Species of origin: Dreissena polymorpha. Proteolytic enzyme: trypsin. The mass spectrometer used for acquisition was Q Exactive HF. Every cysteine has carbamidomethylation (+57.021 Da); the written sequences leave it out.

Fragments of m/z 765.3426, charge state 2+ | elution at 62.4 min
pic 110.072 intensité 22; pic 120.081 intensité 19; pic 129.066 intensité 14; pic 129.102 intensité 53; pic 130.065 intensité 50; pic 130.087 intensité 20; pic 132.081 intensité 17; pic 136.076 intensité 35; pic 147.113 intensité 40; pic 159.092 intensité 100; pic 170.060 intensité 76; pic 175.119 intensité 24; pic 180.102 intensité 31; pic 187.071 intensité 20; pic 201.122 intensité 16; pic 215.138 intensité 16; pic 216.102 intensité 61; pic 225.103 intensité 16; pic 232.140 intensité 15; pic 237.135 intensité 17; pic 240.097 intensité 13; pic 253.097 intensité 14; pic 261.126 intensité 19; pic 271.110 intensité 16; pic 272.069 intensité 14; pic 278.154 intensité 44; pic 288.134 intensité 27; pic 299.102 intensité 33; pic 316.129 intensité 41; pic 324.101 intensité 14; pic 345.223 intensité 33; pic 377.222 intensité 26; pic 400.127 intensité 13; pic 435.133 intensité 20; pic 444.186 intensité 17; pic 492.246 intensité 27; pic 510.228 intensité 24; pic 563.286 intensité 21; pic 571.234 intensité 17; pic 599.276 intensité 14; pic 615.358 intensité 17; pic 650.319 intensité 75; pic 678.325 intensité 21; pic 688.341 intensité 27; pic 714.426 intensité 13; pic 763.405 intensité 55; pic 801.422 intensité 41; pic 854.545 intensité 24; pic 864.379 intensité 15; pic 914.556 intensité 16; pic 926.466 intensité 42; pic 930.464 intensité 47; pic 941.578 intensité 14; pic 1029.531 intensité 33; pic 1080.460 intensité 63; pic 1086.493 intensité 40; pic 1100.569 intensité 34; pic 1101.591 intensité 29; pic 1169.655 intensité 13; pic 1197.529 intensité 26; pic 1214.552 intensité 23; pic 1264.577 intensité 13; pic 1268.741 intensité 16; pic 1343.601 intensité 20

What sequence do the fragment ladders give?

The neutral mass is 1528.671 Da for the 2+ precursor at m/z 765.3426.

From the C-terminus, the y series, with water plus one proton (19.018) as its origin:
y1 147.113: +128.095 = K
y2 278.154: +131.041 = M
y3 377.222: +99.068 = V
y4 492.246: +115.024 = D
y5 563.286: +71.040 = A
y6 650.319: +87.033 = S
y7 763.405: +113.086 = L/I
y8 926.466: +163.061 = Y
y9 1086.493: +160.027 = C(+57.02)
y10 1214.552: +128.059 = Q
y11 1343.601: +129.049 = E
MH+ minus the last y ion: 186.08 = W

b ions in order from the N-terminus, measured from a proton (1.007):
b2 316.129: +315.122 = a gap that fits E + W (order open)
b3 444.186: +128.057 = Q

Match = WEQCYLSADVMK, mass (calc.) = 1528.669 Da. The mass differences alone cannot distinguish L from I.

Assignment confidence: almost certain, 99%
Fragment annotation: 147.113 [y1 +K] | 278.154 [y2 +M] | 377.222 [y3 +V] | 492.246 [y4 +D] | 563.286 [y5 +A] | 650.319 [y6 +S] | 763.405 [y7 +L] | 926.466 [y8 +Y] | 1086.493 [y9 +C] | 1214.552 [y10 +Q] | 1343.601 [y11 +E] | 316.129 [b2 +WE] | 444.186 [b3 +Q] | 129.102 [y1-H2O] | 130.087 [y1-NH3] | 261.126 [y2-NH3] | 1197.529 [y10-NH3] | 288.134 [a2] | 136.076 [immonium Y] | 159.092 [immonium W]